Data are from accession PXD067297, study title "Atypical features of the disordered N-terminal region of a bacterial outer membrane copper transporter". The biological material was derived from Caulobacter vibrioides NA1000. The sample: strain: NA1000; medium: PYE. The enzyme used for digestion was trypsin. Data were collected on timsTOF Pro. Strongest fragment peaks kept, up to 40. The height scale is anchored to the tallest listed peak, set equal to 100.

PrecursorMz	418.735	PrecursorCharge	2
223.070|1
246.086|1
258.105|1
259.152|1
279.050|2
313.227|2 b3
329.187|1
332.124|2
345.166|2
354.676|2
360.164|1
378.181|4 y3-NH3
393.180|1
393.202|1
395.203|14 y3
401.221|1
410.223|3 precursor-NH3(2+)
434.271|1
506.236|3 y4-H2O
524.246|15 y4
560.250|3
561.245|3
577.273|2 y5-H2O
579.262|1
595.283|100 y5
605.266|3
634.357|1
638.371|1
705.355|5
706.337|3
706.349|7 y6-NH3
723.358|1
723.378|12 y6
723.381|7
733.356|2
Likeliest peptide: LKAEGYR, probability 99%
PTMs: none | Elemental formula: C37H61N11O11 | Backbone bonds with an ion: 4 of 6 | Precursor neutral mass: 835.455 Da | Residues the ladder does not order: G5-R7